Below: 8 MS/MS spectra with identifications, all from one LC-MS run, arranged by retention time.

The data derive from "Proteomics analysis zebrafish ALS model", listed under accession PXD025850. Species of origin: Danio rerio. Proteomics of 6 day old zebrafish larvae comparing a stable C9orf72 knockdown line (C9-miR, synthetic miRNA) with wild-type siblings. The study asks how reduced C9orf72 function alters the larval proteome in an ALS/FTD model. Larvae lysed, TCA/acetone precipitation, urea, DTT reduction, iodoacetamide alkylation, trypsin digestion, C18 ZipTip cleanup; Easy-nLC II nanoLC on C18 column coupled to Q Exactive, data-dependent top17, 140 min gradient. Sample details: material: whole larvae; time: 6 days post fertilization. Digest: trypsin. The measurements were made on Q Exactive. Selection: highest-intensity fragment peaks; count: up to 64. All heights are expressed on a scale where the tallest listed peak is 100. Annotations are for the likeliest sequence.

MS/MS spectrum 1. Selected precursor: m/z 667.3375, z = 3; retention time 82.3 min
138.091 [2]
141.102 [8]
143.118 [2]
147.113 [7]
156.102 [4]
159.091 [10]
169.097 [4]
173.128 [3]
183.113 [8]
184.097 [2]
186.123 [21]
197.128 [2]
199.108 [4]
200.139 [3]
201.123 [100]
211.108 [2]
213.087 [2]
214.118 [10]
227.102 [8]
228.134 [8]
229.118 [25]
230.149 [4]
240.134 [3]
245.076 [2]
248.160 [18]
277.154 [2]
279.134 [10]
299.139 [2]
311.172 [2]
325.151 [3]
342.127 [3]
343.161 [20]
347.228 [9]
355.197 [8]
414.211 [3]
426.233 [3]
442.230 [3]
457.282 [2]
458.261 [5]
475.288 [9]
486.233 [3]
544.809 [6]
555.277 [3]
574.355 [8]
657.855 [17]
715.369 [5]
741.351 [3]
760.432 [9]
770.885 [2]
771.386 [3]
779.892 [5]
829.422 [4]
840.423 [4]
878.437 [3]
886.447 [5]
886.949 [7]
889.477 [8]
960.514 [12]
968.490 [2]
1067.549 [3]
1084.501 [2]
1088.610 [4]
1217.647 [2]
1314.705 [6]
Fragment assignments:
y1+ +K 147.113
y2+ +T 248.160
y3+ +V 347.228
y4+ +Q 475.288
y5+ +V 574.355
y6+ +W 760.432
y7+ +E 889.477
y8+ +A 960.514
y9+ +K 1088.610
y9++ 544.809
y10+ +E 1217.647
y11+ +P 1314.705
y11++ 657.855
y12++ +D 715.369
y13++ +E 779.892
y14++ +V 829.422
y15++ +N 886.447
b2+ +DL 229.118
b3+ +N 343.161
b4+ +V 442.230
y2-H2O+ 230.149
y4-NH3+ 458.261
y13-H2O++ 770.885
b2-H2O+ 211.108
b3-H2O+ 325.151
a2+ 201.123
internal NV-CO 186.123
internal PE-CO 199.108
internal KA 200.139
internal DP 213.087
internal NV 214.118
internal PE 227.102
internal LN 228.134
internal ED 245.076
internal EDP 342.127
internal PEK 355.197
internal WVQ 414.211
internal PEKA 426.233
internal AEWV 486.233
internal PEKAE 555.277
internal PEKAEW 741.351
immonium W 159.091
y13-H2O++ iso1 771.386
y15++ iso1 886.949
Candidate peptides: {"DLNVEDPEKAEWVQVTK": "99%"}
Order not shown by the fragments: D1-L2

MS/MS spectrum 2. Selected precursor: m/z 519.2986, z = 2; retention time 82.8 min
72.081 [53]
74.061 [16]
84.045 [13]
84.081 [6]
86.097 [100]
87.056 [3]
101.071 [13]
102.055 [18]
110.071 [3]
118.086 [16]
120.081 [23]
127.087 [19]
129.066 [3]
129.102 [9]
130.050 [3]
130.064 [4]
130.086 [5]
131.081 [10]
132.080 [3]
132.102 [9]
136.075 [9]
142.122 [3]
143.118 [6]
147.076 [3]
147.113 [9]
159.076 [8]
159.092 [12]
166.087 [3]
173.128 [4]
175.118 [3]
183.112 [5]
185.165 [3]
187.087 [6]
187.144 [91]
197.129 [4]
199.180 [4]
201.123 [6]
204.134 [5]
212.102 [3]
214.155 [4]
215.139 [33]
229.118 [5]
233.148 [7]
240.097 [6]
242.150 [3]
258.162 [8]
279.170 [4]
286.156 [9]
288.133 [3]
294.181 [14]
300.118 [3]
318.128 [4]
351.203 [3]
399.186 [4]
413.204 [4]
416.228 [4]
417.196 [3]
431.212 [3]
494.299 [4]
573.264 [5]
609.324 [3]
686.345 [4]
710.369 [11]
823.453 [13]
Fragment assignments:
y1+ +K 147.113
y2+ +F 294.181
y4+ +TV 494.299
y5+ +D 609.324
y6+ +T 710.369
y7+ +I 823.453
b2+ +TL 215.139
y1-H2O+ 129.102
y1-NH3+ 130.086
b2-H2O+ 197.129
a1+ 74.061
a2+ 187.144
internal TV-CO 173.128
internal TV-H2O 183.112
internal TV 201.123
internal TDT-H2O 300.118
internal TDT 318.128
internal TDTV 417.196
internal ITDT 431.212
immonium V 72.081
immonium K-NH3 84.081
immonium L/I 86.097
immonium F 120.081
Candidate peptides: {"TLITDTVFK": "99%"}
Order not shown by the fragments: T1-L2, T6-V7

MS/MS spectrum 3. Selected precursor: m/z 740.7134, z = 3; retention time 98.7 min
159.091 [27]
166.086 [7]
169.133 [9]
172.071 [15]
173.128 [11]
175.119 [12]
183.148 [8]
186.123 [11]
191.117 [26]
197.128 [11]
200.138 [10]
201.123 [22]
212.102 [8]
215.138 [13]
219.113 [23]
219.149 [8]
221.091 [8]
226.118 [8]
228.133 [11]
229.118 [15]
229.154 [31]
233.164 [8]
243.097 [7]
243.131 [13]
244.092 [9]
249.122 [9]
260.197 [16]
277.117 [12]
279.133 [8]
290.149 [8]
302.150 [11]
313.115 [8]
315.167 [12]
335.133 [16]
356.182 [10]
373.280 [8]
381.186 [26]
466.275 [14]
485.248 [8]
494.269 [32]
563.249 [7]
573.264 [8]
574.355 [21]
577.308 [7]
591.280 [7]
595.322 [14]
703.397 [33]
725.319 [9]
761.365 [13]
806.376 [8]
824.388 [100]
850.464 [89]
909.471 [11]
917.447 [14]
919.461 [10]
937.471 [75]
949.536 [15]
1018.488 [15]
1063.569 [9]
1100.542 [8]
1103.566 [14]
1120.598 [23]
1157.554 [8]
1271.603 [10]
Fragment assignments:
y2+ +IK 260.197
y3+ +L 373.280
y5+ +NS 574.355
y6+ +E 703.397
y7+ +F 850.464
y8+ +V 949.536
y9+ +N 1063.569
y10+ +G 1120.598
b4+ 381.186
b5+ +I 494.269
b6+ +T 595.322
b9+ +GGD 824.388
b10+ +I 937.471
b11+ +Y 1100.542
b12+ +G 1157.554
b13+ +N 1271.603
y10-NH3+ 1103.566
b3-H2O+ 226.118
b6-H2O+ 577.308
b9-H2O+ 806.376
b10-H2O+ 919.461
a5+ 466.275
a10+ 909.471
internal GN 172.071
internal SL-CO 173.128
internal IT-H2O 197.128
internal SL 201.123
internal IT 215.138
internal YG 221.091
internal DI 229.118
internal EN 244.092
internal FE-CO 249.122
internal FE 277.117
internal NSL 315.167
internal YGN 335.133
Candidate peptides: {"VGSHITGGDIYGNVFENSLIK": "99%"}
Order not shown by the fragments: V1-H4, G7-D9, N17-S18, I20-K21

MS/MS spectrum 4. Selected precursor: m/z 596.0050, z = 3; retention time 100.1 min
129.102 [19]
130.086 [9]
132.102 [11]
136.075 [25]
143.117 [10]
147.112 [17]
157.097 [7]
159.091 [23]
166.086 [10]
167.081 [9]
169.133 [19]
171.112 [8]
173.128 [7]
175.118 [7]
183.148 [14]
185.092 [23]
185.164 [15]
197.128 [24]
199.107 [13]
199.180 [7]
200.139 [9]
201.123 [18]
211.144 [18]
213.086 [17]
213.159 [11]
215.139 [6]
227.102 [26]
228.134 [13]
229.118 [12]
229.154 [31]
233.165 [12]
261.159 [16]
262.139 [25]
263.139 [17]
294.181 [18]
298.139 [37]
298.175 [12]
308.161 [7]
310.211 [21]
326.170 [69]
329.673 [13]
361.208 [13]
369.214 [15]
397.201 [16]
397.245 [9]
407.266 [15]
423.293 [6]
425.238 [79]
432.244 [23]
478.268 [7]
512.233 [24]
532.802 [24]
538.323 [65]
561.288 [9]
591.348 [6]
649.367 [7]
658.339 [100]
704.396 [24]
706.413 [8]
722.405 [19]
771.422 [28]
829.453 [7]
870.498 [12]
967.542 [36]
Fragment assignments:
y1+ +K 147.112
y2+ +D 262.139
y3+ +V 361.208
y4+ +A 432.244
y5+ +E 561.288
y6+ +P 658.339
y6++ 329.673
y7+ +L 771.422
y8+ +V 870.498
y9+ +P 967.542
y10++ +P 532.802
b2+ +DP 213.086
b3+ +I 326.170
b4+ +V 425.238
b5+ +L 538.323
b7+ +PS 722.405
y1-H2O+ 129.102
y1-NH3+ 130.086
b3-H2O+ 308.161
b7-H2O+ 704.396
a2+ 185.092
a3+ 298.175
a4+ 397.245
internal AV-CO 143.117
internal PV-CO 169.133
internal AV 171.112
internal PI-CO 183.148
internal IV-CO 185.164
internal PV 197.128
internal PE-CO 199.107
internal PI 211.144
internal IV 213.159
internal PE 227.102
internal PPV 294.181
internal PEA 298.139
internal PIV 310.211
internal PPVL 407.266
internal PIVL 423.293
internal PSPPV 478.268
internal PEAVD 512.233
internal PSPPVL 591.348
Candidate peptides: {"DPIVLPSPPVLPEAVDK": "99%"}
Order not shown by the fragments: D1-P2, P6-S7

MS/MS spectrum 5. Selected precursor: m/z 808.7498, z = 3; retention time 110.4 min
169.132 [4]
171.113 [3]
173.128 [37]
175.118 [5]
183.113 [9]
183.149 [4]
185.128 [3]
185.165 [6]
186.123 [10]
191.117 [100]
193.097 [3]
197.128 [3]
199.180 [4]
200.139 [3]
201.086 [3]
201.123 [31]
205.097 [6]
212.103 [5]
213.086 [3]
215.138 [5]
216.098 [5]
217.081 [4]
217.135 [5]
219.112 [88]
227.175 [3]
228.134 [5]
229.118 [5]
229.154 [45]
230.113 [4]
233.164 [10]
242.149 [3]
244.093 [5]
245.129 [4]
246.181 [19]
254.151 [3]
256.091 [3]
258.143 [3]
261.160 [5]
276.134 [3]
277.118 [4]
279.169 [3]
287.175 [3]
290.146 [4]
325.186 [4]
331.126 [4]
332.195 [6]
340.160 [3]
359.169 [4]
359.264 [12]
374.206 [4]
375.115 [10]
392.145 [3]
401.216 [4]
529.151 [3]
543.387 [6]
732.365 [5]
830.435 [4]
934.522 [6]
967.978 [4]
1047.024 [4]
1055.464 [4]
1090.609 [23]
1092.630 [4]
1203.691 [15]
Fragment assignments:
y2+ +VK 246.181
y3+ +L 359.264
y5+ +AL 543.387
y8+ +DEF 934.522
y10+ +GV 1090.609
y11+ +I 1203.691
y19++ 967.978
y21++ +SA 1047.024
b2+ +AF 219.112
b3+ +L 332.195
y2-NH3+ 229.154
b4-H2O+ 401.216
a2+ 191.117
internal IG 171.113
internal LS-CO 173.128
internal LS-H2O 183.113
internal AL 185.128
internal GK 186.123
internal LL-CO 199.180
internal LS 201.123
internal SAG 216.098
internal LL 227.175
internal FL-CO 233.164
internal AGD 244.093
internal FL 261.160
internal EF 277.118
internal SAGD 331.126
internal GDSD 375.115
internal DEF 392.145
Candidate peptides: {"AFLSAGDSDGDGKIGVDEFALLVK": "90%"}
Order not shown by the fragments: A1-F2, S4-A5, G6-K13, G15-V16, D17-F19, A20-L21, V23-K24

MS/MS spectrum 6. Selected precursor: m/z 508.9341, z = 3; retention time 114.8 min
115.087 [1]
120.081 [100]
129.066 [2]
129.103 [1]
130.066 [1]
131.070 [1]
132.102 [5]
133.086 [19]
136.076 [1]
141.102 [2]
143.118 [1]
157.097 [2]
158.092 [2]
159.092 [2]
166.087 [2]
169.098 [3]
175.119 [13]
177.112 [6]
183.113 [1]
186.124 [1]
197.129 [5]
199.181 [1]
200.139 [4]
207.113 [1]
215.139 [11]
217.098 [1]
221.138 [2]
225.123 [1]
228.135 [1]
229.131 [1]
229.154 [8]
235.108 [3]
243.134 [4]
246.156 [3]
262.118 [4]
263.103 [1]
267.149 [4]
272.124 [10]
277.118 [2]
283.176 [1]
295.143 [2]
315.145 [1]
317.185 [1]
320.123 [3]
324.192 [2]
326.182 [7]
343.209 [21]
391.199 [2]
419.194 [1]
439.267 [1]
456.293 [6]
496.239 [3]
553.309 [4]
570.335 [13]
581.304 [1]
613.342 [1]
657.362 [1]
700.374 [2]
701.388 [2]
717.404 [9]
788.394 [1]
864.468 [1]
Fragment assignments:
y1+ +R 175.119
y2+ +A 246.156
y3+ +P 343.209
y4+ +L 456.293
y5+ +N 570.335
y6+ +F 717.404
y7+ +F 864.468
b2+ +EI 243.134
y1-NH3+ 158.092
y2-NH3+ 229.131
y3-NH3+ 326.182
y4-NH3+ 439.267
y5-NH3+ 553.309
y6-NH3+ 700.374
b2-H2O+ 225.123
b3-H2O+ 324.192
b5-H2O+ 496.239
a2+ 215.139
internal VG-CO 129.103
internal PA-CO 141.102
internal VG 157.097
internal PA 169.098
internal NL-CO 200.139
internal NL 228.135
internal DF-CO 235.108
internal FN 262.118
internal DF 263.103
internal FF-CO 267.149
internal VGD 272.124
internal FF 295.143
internal GDF 320.123
internal VGDF 419.194
immonium F 120.081
Candidate peptides: {"EIVGDFFFNLPAR": "99%"}
Order not shown by the fragments: E1-I2, V3-F6

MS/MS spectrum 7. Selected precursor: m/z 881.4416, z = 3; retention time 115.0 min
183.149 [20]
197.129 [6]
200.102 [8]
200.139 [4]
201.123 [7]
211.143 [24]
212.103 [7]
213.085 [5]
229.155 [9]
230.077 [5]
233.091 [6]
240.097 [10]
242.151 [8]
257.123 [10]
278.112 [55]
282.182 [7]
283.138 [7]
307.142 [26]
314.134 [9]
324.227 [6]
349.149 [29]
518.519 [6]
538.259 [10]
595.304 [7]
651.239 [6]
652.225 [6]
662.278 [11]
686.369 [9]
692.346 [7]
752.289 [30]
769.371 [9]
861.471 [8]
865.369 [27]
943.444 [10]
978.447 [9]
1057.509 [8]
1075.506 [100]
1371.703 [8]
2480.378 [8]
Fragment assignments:
y2+ +C[Carbamidomethyl]K 307.142
y5+ +NDD 651.239
y6+ +T 752.289
y7+ +L 865.369
y8+ +L 978.447
y9+ +P 1075.506
y9++ 538.259
b2+ +YN 278.112
b3+ +A 349.149
b6+ +PDT 662.278
b9+ +PAL 943.444
internal LP-CO 183.149
internal QA 200.102
internal LP 211.143
internal PD 213.085
internal ND 230.077
internal LQ 242.151
internal QQ 257.123
internal PAL 282.182
internal NAP 283.138
internal PDT 314.134
internal LPL 324.227
internal PDTPAL 595.304
Candidate peptides: {"YNAPDTPALLQQAALPLLTNDDC[Carbamidomethyl]K": "90%"}
Order not shown by the fragments: Y1-N2, P4-T6, P7-L9, L10-L15, N20-D22, C23-K24

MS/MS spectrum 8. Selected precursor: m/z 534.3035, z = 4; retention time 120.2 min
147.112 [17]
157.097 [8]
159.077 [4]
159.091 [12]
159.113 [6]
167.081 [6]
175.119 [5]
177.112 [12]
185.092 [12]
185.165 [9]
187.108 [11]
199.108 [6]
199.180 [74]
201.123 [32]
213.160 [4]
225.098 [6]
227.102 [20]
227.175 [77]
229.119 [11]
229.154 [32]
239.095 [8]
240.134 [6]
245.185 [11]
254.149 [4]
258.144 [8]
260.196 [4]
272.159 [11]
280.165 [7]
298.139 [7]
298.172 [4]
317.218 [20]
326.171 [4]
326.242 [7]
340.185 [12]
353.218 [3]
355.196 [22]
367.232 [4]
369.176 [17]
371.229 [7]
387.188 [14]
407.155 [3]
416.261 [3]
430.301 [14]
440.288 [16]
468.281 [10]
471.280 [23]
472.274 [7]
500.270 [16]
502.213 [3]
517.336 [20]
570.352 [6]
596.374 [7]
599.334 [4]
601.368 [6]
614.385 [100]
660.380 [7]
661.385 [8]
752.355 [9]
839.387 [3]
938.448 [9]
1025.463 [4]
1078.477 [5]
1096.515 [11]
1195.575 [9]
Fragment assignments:
y1+ +K 147.112
y2+ +I 260.196
y3+ +G 317.218
y3++ 159.113
y4+ +L 430.301
y5+ +S 517.336
y6+ +P 614.385
b2+ +IL 227.175
b3+ +V 326.242
y6-H2O+ 596.374
a2+ 199.180
internal PS-CO 157.097
internal SA 159.077
internal PS-H2O 167.081
internal PS 185.092
internal LV-CO 185.165
internal VS 187.108
internal SL 201.123
internal LV 213.160
internal HS 225.098
internal VSA-H2O 240.134
internal VSA 258.144
internal AVPS 355.196
internal LVSA 371.229
internal VSAE 387.188
internal PSLGI 468.281
immonium W 159.091
Candidate peptides: {"ILVSAEDVLHSWAVPSLGIK": "90%"}
Order not shown by the fragments: S4-V14